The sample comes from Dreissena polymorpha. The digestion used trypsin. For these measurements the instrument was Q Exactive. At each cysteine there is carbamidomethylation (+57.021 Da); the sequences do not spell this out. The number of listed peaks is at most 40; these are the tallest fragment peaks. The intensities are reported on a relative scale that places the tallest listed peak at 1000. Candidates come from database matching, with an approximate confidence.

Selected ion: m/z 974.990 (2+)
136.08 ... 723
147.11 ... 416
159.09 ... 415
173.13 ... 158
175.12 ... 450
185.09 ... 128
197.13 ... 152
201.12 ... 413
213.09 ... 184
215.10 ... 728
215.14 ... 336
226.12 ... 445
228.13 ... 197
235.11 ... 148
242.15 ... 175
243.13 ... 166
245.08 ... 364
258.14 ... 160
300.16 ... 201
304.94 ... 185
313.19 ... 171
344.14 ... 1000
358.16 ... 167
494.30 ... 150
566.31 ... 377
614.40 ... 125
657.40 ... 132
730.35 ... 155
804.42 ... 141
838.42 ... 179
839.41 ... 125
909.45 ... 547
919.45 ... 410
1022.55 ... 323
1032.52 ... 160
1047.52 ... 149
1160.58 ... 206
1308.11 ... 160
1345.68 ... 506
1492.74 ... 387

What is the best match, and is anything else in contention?
1. VDEIFGQIQDFYFSIK | firm, 99%

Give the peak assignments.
[(136.08, "immonium Y"), (147.11, "y1"), (173.13, "SI-CO internal"), (201.12, "SI internal"), (215.10, "b2"), (215.14, "EI-CO internal"), (235.11, "FS internal"), (242.15, "QI internal"), (243.13, "EI internal"), (245.08, "DE internal"), (344.14, "b3"), (358.16, "DEI internal"), (494.30, "y4"), (804.42, "y6"), (919.45, "y7"), (1047.52, "y8"), (1160.58, "y9"), (1345.68, "y11"), (1492.74, "y12")]

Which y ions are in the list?
y1, y4, y6, y7, y8, y9, y11 and y12.

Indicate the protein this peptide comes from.
H/ACA ribonucleoprotein complex subunit (DPMN_036703, A0A9D4MBB8), residues 39 to 54.

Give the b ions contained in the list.
b2 and b3.

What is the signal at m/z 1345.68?
m/z 1345.68 is labelled y11, which refers to the last 11 residues (GQIQDFYFSIK), charge 1+.